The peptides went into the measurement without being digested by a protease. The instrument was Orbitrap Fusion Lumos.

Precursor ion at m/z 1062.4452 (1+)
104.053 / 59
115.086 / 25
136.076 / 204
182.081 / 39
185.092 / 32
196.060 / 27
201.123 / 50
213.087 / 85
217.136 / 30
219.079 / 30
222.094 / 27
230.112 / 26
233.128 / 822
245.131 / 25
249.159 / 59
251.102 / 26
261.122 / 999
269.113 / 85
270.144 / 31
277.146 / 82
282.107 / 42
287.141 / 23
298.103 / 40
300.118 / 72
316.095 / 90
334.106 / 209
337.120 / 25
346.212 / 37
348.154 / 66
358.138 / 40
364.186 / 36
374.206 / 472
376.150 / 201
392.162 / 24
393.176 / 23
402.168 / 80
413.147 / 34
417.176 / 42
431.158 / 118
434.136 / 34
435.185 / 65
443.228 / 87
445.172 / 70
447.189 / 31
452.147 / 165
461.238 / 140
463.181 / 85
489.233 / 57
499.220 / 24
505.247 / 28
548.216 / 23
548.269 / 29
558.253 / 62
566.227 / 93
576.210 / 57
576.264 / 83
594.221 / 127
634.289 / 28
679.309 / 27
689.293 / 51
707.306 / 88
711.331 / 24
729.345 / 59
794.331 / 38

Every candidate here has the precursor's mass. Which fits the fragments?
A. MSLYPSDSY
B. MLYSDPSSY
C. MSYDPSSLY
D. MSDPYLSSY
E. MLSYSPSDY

D

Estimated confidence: very strong, 99%
Assigned peaks: 182.081 is y1 +Y; 269.113 is y2 +S; 729.345 is y6; 219.079 is b2 +MS; 334.106 is b3 +D; 431.158 is b4 +P; 594.221 is b5 +Y; 707.306 is b6 +L; 794.331 is b7 +S; 251.102 is y2-H2O; 711.331 is y6-H2O; 413.147 is b4-H2O; 576.210 is b5-H2O; 689.293 is b6-H2O; 566.227 is a5; 679.309 is a6; 282.107 is int. SDP-H2O; 300.118 is int. SDP; 364.186 is int. YLS; 374.206 is int. PYL; 376.150 is int. DPY; 461.238 is int. PYLS; 463.181 is int. SDPY; 489.233 is int. DPYL; 548.269 is int. PYLSS; 104.053 is Imm-M; 136.076 is Imm-Y